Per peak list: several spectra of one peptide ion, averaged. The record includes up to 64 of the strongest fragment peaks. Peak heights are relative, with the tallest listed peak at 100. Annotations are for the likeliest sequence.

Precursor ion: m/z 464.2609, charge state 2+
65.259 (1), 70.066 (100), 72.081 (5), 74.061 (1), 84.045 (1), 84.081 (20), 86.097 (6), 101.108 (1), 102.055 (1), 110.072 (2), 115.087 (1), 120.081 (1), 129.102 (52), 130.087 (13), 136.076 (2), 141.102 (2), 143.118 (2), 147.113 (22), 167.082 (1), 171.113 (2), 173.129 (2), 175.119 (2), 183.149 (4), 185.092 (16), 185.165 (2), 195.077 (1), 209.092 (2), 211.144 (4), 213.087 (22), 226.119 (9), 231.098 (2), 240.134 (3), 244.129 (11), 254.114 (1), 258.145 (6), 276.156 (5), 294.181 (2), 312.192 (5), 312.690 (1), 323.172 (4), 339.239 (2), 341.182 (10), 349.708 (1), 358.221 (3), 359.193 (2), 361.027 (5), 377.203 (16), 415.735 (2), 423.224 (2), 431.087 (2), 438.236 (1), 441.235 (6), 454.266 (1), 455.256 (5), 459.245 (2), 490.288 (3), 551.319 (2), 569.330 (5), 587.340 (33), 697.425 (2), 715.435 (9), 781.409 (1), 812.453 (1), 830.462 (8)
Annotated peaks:
P immonium: 70.066
y1-H2O+: 129.102
y5+: 587.340
b2+: 213.087
y1+: 147.113
K-NH3 immonium: 84.081
a2+: 185.092
y3+: 377.203
y1-NH3+: 130.087
int. DK: 244.129
b3+: 341.182
y6+: 715.435
y7+: 830.462
L/I immonium: 86.097
y2-H2O+: 258.145
int. PITE: 441.235
y2+: 276.156
precursor-H2O++: 455.256
y5-H2O+: 569.330
int. PIT: 312.192
int. PI: 211.144
int. PI-CO: 183.149
b3-H2O+: 323.172
y6++: 358.221
y4+: 490.288
b5+: 551.319
int. TE: 231.098
y7++: 415.735
int. PIT-H2O: 294.181
int. KPI: 339.239
y6-H2O+: 697.425
y3-H2O+: 359.193
K immonium: 101.108
E immonium: 102.055
y6-NH3++: 349.708
T immonium: 74.061
b7+: 781.409
y7-H2O+: 812.453
b2-H2O+: 195.077
int. DKPI: 454.266
E-H2O immonium: 84.045
b4+: 438.236
Call: PDKPITEK
Match confidence: secure, 99%
Molecular formula: C41H70N10O14
Cleavages seen: 7 of 7
Organism: Escherichia coli
Order not shown by the fragments: none

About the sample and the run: In terms of species, the sample is from Escherichia coli. The spectra were recorded with HCD fragmentation.